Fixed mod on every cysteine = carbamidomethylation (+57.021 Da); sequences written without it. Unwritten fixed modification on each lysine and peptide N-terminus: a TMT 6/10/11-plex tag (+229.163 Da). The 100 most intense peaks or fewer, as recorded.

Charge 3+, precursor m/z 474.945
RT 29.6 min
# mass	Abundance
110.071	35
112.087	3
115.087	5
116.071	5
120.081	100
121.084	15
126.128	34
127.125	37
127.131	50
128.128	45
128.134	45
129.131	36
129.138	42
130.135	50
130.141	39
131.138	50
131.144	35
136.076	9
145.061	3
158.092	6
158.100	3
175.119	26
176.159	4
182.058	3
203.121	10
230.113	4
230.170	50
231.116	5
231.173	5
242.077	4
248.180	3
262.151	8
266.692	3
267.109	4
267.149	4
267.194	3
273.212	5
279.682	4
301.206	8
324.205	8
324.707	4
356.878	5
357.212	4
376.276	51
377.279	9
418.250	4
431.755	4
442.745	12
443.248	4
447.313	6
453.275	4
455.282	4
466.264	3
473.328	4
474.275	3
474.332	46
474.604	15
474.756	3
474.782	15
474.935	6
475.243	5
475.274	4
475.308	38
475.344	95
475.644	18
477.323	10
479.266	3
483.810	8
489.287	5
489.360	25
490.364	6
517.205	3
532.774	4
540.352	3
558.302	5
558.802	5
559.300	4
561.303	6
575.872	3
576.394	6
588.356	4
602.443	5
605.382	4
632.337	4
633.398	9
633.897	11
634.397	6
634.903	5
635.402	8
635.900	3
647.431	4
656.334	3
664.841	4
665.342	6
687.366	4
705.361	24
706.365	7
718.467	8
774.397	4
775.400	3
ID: TSATDLQTK
How sure: 0.99
Modified residues: only the fixed ones
Molecular formula: C55[13C]8H109N13[15N]2O21
Monoisotopic mass: 1421.8132 Da
Backbone bonds with an ion: 6 of 8
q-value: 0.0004
Taxon: Mus musculus
Precursor neutral mass: 1421.813 Da
Order not fixed by the main ion series: T1-S2, T4-D5
Ions assigned:
m/z 376.276: y1
m/z 230.170: whole tag
m/z 127.131: tag reporter
m/z 130.135: tag reporter
m/z 131.138: tag reporter
m/z 128.128: tag reporter
m/z 128.134: tag reporter
m/z 129.138: tag reporter
m/z 130.141: tag reporter
m/z 127.125: tag reporter
m/z 129.131: tag reporter
m/z 131.144: tag reporter
m/z 126.128: tag reporter
m/z 705.361: b5
m/z 477.323: y2
m/z 377.279: y1+i
m/z 718.467: y4
m/z 706.365: b5+i
m/z 231.173: whole tag+i
m/z 489.287: b3
m/z 418.250: b2
m/z 605.382: y3
m/z 588.356: y3-NH3

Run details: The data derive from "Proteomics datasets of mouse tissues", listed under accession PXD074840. Biological source: Mus musculus. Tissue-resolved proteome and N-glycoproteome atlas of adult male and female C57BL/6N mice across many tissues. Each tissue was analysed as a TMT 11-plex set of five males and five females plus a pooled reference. Conditions of this sample: strain: C57BL/6N; sex: male and female mixed in TMT set. The peptides come from proteins digested with trypsin. How were the spectra acquired? On Orbitrap Exploris 240, using HCD.